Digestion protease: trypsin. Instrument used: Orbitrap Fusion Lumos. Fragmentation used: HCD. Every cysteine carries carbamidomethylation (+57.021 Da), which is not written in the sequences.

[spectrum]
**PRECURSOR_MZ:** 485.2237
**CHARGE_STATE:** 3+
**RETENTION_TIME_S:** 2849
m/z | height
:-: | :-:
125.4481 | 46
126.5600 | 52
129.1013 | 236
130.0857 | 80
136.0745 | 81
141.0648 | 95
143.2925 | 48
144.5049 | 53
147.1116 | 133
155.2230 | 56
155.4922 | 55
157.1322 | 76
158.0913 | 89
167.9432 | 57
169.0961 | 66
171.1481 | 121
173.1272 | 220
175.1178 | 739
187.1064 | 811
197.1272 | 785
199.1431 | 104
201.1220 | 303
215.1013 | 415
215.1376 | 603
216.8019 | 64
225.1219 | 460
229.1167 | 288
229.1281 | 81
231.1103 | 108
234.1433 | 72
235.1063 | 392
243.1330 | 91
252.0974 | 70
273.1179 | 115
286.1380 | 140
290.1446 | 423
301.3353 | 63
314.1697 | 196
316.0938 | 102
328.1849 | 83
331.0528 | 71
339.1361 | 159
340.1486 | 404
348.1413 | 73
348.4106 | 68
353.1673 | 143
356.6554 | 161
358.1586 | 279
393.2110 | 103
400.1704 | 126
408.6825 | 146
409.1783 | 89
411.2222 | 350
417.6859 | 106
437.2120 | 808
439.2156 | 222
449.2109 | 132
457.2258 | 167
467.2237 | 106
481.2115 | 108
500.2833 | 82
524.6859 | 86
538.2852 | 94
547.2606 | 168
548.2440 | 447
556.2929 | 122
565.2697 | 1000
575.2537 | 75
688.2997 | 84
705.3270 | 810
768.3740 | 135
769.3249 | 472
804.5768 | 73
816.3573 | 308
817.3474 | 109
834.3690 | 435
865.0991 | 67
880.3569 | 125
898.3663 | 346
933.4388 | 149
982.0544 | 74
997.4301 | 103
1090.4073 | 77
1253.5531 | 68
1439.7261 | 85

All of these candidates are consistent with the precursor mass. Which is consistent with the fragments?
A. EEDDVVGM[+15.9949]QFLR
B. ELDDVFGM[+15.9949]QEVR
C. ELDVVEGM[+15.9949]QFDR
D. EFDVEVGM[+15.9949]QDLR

Candidate C. Series b and y, matched ions: 1 for A, 3 for B, 12 for C and 1 for D.

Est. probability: 99%
Matched peaks: 565.2697 y(4) | 187.1064 int(DV-28) | 705.3270 y(6)-64 | 437.2120 y(3) | 175.1178 y(1) | 215.1376 a(2) | 769.3249 y(6) | 225.1219 b(2)-18 | 548.2440 y(4)-17 | 834.3690 y(7)-64 | 290.1446 y(2) | 215.1013 int(DV) | 340.1486 b(3)-18 | 898.3663 y(7) | 201.1220 int(LD-28) | 229.1167 int(LD) | 358.1586 b(3) | 439.2156 b(4)-18 | 314.1697 int(DVV) | 547.2606 y(4)-18 | 457.2258 b(4) | 356.6554 y(5)^2 | 933.4388 y(8)-64 | 286.1380 int(VEG) | 880.3569 y(7)-18 | 556.2929 b(5) | 171.1481 int(VV-28) | 273.1179 y(2)-17 | 199.1431 int(VV) | 997.4301 y(8) | 538.2852 b(5)-18 | 243.1330 b(2) | 158.0913 y(1)-17 | 328.1849 int(LDV) | 348.1413 y(5)-17^2